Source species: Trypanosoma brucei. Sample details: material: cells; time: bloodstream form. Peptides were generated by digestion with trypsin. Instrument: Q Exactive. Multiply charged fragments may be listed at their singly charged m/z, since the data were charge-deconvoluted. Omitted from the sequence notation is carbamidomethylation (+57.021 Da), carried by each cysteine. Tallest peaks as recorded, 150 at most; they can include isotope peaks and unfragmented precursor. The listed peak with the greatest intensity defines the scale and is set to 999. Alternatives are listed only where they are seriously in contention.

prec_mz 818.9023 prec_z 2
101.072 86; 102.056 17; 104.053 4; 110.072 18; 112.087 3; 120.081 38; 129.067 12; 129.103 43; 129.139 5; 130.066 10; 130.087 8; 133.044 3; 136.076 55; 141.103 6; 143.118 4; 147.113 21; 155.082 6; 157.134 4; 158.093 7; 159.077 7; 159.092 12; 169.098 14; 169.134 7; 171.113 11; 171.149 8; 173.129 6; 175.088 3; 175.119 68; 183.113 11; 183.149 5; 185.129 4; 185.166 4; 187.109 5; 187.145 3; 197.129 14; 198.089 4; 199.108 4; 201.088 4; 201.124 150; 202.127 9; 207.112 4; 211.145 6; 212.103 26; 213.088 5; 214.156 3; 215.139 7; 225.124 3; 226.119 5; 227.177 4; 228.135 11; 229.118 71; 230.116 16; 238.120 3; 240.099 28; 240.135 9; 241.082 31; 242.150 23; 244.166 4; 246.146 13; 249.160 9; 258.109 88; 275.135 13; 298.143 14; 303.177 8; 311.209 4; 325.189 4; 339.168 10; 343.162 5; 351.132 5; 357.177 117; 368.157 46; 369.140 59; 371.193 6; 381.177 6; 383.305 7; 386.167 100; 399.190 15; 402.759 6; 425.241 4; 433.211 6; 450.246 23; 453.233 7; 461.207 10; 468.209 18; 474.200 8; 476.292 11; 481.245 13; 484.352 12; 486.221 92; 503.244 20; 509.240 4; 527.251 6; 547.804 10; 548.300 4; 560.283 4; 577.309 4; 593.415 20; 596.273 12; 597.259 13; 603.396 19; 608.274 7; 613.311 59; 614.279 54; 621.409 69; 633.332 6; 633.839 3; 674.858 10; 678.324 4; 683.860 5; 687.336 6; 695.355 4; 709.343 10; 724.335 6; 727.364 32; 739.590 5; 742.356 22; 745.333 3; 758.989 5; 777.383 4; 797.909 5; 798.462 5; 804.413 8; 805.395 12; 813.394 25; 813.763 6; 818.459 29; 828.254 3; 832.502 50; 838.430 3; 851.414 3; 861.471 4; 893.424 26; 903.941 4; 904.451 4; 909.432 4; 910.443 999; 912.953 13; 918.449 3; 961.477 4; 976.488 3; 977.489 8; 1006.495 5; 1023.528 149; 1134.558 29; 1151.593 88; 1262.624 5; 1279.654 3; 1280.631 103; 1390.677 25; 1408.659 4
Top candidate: DIQEQIPAEYFQR
P(correct): 0.99
Could also be: none in contention
Formula: C73H109N19O24; Precursor mass error: +0.5 ppm; Intensity explained: 74%; Protein: Fatty acid desaturase, putative (10C8.340, Q587G0); Residues: 55-67; Taxon: Trypanosoma brucei
Fragment annotation: {"101.072": "imm Q", "102.056": "imm E", "112.087": "imm R-NH3", "120.081": "imm F", "136.076": "imm Y", "141.103": "int(PA-CO)", "158.093": "y1-NH3+", "169.098": "int(PA)", "175.119": "y1+", "183.149": "int(IP-CO)", "201.088": "int(AE)", "201.124": "a2+", "202.127": "a2+ M+1", "211.145": "int(IP)", "214.156": "int(IQ-CO)", "229.118": "b2+", "230.116": "int(QE-CO)", "240.099": "int(QE-H2O)", "242.150": "int(IQ)", "258.109": "int(QE)", "298.143": "int(PAE)", "303.177": "y2+", "339.168": "b3-H2O+", "357.177": "b3+", "368.157": "int(QEQ-H2O)", "371.193": "int(IQE)", "386.167": "int(QEQ)", "450.246": "y3+", "461.207": "int(PAEY)", "468.209": "b4-H2O+", "486.221": "b4+", "596.273": "b5-H2O+", "597.259": "b5-NH3+", "608.274": "int(PAEYF)", "613.311": "y4+", "614.279": "b5+", "727.364": "b6+", "742.356": "y5+", "813.394": "y6+", "893.424": "y7-NH3+", "910.443": "y7+", "1006.495": "b9-H2O+", "1023.528": "y8+", "1134.558": "y9-NH3+", "1151.593": "y9+", "1262.624": "y10-H2O+", "1280.631": "y10+", "1390.677": "y11-H2O+"}